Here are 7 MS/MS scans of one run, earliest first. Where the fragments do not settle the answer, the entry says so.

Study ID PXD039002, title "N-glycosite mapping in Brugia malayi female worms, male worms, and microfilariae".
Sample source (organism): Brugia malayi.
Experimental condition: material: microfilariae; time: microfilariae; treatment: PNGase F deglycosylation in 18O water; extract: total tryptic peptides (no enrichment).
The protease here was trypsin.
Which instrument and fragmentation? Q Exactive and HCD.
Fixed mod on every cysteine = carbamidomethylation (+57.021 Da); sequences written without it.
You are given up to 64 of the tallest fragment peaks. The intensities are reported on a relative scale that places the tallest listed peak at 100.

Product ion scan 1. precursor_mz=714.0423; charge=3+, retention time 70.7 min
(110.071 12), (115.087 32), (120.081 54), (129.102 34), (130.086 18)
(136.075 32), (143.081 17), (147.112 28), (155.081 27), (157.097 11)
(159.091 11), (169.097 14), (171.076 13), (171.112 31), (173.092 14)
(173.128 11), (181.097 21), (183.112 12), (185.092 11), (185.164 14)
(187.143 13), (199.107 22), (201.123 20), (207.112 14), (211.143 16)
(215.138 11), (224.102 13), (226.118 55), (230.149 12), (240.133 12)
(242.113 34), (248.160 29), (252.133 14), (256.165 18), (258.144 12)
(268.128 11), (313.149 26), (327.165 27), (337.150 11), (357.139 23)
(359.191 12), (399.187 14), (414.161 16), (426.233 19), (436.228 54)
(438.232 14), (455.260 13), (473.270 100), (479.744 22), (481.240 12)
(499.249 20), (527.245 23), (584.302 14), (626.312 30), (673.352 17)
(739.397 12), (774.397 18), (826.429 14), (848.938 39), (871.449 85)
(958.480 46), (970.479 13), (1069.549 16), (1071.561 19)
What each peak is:
a2 115.087
y1-H2O 129.102
y1-NH3 130.086
b2 143.081
y1 147.112
internal-PG 155.081
internal-SP-CO 157.097
internal-GI 171.112
internal-TA 173.092
internal-IS-CO 173.128
internal-TP-H2O 181.097
internal-IS-H2O 183.112
internal-SP 185.092
internal-TP 199.107
internal-IS 201.123
internal-PGS-H2O 224.102
internal-PQ 226.118
y2-H2O 230.149
internal-PGS 242.113
y2 248.160
b3 256.165
internal-PQT 327.165
internal-PGSN(+0.98) 357.139
y3-NH3 359.191
internal-PTAE 399.187
internal-PGSN(+0.98)G 414.161
b5-H2O 426.233
y8^2+ 436.228
y4-H2O 455.260
y4 473.270
y9^2+ 479.744
internal-PGSN(+0.98)GI 527.245
y5-H2O 584.302
y6 673.352
y7 774.397
y17^2+ 848.938
y8 871.449
y9 958.480
b11 970.479
b12 1069.549
y10 1071.561
Call: AAISTPGSN(+0.98)GIVISPTAEPQTK
Assignment confidence: 90%
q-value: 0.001
Protein match: BMA-RAB-11.1 (bma-rab-11.1, A0A0K0JE46)
Position in protein: 187-208
Species: Brugia malayi
Stretches of unproven order: S4-T5, P6-I11, A17-E18, P19-Q20

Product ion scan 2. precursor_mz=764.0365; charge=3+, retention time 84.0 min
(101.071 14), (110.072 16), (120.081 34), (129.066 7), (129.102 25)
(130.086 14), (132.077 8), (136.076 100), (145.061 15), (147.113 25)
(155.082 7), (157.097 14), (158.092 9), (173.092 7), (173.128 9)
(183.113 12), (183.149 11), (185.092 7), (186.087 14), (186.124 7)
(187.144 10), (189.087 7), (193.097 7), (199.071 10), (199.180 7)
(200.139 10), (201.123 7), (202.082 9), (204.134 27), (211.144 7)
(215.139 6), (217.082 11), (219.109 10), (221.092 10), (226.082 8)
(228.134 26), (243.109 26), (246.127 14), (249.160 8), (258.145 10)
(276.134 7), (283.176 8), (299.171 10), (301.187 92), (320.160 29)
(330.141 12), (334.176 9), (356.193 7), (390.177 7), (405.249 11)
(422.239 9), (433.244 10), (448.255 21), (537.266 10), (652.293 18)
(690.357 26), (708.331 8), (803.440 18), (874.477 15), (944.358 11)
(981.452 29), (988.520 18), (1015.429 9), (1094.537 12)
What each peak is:
Q immonium 101.071
F immonium 120.081
y1-H2O 129.102
y1-NH3 130.086
b2 145.061
y1 147.113
y2-H2O 186.124
b3 202.082
y2 204.134
internal-GGQ 243.109
y3-H2O 283.176
internal-LNA 299.171
y3 301.187
b4 330.141
internal-INQ 356.193
internal-NQF 390.177
y4 448.255
y6 690.357
y7 803.440
y8 874.477
b10-H2O 944.358
y9 988.520
Call: SGGQSEEDATLNLNAINQFPGK
Assignment confidence: 99%
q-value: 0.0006
Protein match: Fructose-bisphosphate aldolase (bma-aldo-1, A0A0H5S7G0)
Position in protein: 272-293
Species: Brugia malayi
Stretches of unproven order: S1-G2, S5-L13, N17-Q18

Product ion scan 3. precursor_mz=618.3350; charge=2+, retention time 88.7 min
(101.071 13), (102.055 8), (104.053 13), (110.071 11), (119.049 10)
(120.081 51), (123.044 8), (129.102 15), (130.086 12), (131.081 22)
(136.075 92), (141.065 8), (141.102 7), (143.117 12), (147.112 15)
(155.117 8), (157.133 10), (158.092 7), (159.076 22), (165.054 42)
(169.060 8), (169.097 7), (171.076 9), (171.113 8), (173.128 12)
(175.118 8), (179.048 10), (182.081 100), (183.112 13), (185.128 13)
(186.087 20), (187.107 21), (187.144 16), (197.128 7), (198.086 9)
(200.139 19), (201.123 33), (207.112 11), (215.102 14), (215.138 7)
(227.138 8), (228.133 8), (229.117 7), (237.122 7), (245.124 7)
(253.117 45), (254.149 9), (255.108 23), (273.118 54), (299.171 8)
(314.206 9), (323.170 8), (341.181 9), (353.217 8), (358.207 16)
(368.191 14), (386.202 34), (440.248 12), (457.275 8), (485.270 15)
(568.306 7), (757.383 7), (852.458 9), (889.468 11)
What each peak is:
Q immonium 101.071
a2 131.081
Y immonium 136.075
b2-H2O 141.065
internal-IA-CO 157.133
internal-AN-CO 158.092
b2 159.076
internal-SI-CO 173.128
y1 182.081
internal-SI-H2O 183.112
internal-IA 185.128
internal-AN 186.087
internal-NL-CO 200.139
internal-SI 201.123
internal-NL 228.133
a3 245.124
y2 253.117
b3-H2O 255.108
b3 273.118
internal-ANL 299.171
internal-SII 314.206
a4 358.207
b4-H2O 368.191
b4 386.202
a5 457.275
b5 485.270
b8 757.383
b9-H2O 852.458
Call: SANLVGQSIIAY
Assignment confidence: 99%
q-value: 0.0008
Protein match: Coatomer subunit alpha (bma-copa-1, A0A0H5S3R0)
Position in protein: 626-637
Species: Brugia malayi
Stretches of unproven order: S1-A2, G6-S8

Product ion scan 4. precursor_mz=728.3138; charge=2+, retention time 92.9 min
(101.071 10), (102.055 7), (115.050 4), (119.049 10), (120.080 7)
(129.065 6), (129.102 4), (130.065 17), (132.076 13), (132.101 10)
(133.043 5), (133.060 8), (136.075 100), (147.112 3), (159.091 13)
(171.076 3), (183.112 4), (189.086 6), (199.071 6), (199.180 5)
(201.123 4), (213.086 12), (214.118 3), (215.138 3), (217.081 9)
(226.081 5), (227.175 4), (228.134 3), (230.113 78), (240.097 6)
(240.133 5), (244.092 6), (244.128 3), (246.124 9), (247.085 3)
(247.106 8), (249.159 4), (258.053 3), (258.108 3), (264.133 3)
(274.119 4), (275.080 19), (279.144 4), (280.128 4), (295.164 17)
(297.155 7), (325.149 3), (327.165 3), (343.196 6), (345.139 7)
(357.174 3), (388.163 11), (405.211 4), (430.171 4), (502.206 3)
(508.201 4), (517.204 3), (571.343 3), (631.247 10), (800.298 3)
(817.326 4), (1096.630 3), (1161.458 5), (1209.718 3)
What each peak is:
Q immonium 101.071
E immonium 102.055
y1 132.101
C(cam) immonium 133.043
Y immonium 136.075
W immonium 159.091
a2 247.085
b2-NH3 258.053
b2 275.080
y2 295.164
internal-SEQ 345.139
internal-LNE 357.174
b3 388.163
y3-H2O 405.211
internal-NEW 430.171
b4 502.206
internal-SEQY 508.201
internal-CLNE 517.204
b5 631.247
b6-NH3 800.298
b6 817.326
b9 1161.458
Call: NCLNEWSEQYI
Assignment confidence: 99%
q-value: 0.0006
Protein match: Barrier-to-autointegration factor 1 (Bma-baf-1, A0A0K0J385)
Position in protein: 80-90
Species: Brugia malayi
Stretches of unproven order: N1-C2, S7-Q9

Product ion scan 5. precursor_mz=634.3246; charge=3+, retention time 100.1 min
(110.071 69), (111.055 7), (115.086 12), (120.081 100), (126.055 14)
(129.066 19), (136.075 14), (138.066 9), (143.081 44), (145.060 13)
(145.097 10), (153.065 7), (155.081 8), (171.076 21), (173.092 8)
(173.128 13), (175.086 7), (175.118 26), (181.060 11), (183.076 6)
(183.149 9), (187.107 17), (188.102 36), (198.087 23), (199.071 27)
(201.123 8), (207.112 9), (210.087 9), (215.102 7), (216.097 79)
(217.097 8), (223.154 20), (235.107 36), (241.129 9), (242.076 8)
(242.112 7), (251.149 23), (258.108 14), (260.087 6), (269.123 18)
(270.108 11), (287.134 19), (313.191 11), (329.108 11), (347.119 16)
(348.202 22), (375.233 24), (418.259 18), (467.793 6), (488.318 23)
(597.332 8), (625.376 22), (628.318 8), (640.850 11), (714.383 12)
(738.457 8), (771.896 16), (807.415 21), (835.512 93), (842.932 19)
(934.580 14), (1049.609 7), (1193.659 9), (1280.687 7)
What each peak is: none
Call: unknown

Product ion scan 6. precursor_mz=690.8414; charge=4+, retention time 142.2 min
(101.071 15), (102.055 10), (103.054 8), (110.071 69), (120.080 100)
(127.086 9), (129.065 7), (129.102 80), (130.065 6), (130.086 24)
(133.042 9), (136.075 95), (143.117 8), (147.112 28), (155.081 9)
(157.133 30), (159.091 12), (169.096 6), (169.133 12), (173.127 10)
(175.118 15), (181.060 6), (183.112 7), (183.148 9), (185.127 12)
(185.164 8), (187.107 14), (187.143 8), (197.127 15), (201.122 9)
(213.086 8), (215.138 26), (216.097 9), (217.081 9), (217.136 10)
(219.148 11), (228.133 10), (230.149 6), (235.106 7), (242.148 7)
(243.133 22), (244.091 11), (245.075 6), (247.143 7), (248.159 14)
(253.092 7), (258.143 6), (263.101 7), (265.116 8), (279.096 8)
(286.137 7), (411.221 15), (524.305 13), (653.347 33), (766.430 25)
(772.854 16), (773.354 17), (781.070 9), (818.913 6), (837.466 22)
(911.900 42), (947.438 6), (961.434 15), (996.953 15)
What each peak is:
Q immonium 101.071
E immonium 102.055
H immonium 110.071
F immonium 120.080
y1-H2O 129.102
y1-NH3 130.086
Y immonium 136.075
y1 147.112
internal-AI-CO 157.133
internal-AI 185.127
internal-IE-CO 215.138
internal-DQ-CO 216.097
internal-DE-CO 217.081
y2-H2O 230.149
internal-AY 235.106
internal-IE 243.133
internal-DQ 244.091
internal-DE 245.075
y2 248.159
internal-HD 253.092
internal-YT 265.116
internal-YD 279.096
internal-DVA 286.137
y3 411.221
y4 524.305
y5 653.347
y6 766.430
b13^2+ 772.854
b13^2+ M+1 773.354
y7 837.466
b15^2+ 911.900
b16^2+ 961.434
b17^2+ 996.953
Call: IKDEANQFFHDQAYDVAIELYTK picked at isotope +2
Assignment confidence: 90%
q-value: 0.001
Protein match: protein-serine/threonine phosphatase (bma-pph-5, A0A0I9N687)
Position in protein: 27-49
Species: Brugia malayi
Stretches of unproven order: I1-A13, Y14-D15

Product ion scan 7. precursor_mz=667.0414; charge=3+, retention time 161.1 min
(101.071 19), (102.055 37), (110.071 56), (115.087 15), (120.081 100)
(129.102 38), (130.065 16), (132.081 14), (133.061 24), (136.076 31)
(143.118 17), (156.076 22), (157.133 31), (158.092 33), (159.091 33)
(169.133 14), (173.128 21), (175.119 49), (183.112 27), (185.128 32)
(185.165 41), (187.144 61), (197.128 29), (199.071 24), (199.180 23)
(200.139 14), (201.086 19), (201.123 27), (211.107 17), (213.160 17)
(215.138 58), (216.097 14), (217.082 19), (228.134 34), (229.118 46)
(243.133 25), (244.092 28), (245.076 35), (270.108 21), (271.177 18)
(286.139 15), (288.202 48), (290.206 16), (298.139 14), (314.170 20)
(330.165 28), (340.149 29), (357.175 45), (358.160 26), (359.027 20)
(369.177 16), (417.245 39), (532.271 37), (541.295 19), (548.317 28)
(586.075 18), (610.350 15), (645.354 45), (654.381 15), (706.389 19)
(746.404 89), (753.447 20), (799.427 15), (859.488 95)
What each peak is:
E immonium 102.055
y1-NH3 158.092
y1 175.119
a2 200.139
b2-NH3 211.107
b2 228.134
y2-NH3 271.177
internal-VAD 286.139
y2 288.202
internal-ELA 314.170
internal-TLD 330.165
b3-NH3 340.149
b3 357.175
internal-LDE 358.160
y3 417.245
y4 532.271
b5 541.295
y5 645.354
b6 654.381
y6 746.404
b7 753.447
y7 859.488
Call: LNELALVADTVITLDELR picked at isotope +1
Assignment confidence: 99%
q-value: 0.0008
Stretches of unproven order: L1-N2, L4-A5, A8-V11